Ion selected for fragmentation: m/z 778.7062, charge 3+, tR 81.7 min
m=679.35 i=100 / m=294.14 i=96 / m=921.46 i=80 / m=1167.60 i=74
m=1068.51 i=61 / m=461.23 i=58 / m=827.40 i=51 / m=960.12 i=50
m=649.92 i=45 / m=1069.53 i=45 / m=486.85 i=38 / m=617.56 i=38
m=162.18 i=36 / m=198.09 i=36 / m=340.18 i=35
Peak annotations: {"y2": 294.14, "b6++": 340.18, "b9++": 461.23, "b6": 679.35, "b16++": 827.40, "b9": 921.46, "b10": 1068.51, "b11": 1167.60}
Candidate: HNQSLVGQGFVTGEQAGAGTTFQ - 90%
PTMs: none
Precursor error: -2.9 ppm
Matched intensity: 66%
Bond coverage: 6 of 22
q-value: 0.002
Protein: Uncharacterized protein (RvY_12595-1, A0A1D1VP88)
Measured neutral mass: 2333.097 Da
Cleavage: one end was not made by the enzyme
Order not fixed by the main ion series: H1-V6, G7-G9, T12-A16, G17-T21, F22-Q23

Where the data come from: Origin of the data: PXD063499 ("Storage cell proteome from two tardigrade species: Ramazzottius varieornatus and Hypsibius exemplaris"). The study's record names Ramazzottius varieornatus and Hypsibius exemplaris. Storage cells from 100 starved adults per replicate isolated in HBSS, filtered (35 µm), processed with iST kit (lysis, trypsin digestion); nanoLC C18 120 min gradient, Orbitrap Exploris 480 with FAIMS (CV -45/-60), DDA HCD. Sample details: material: storage cells; treatment: starved 48 h. The peptides come from proteins digested with trypsin. Instrument: Orbitrap Exploris 480; fragmentation: HCD.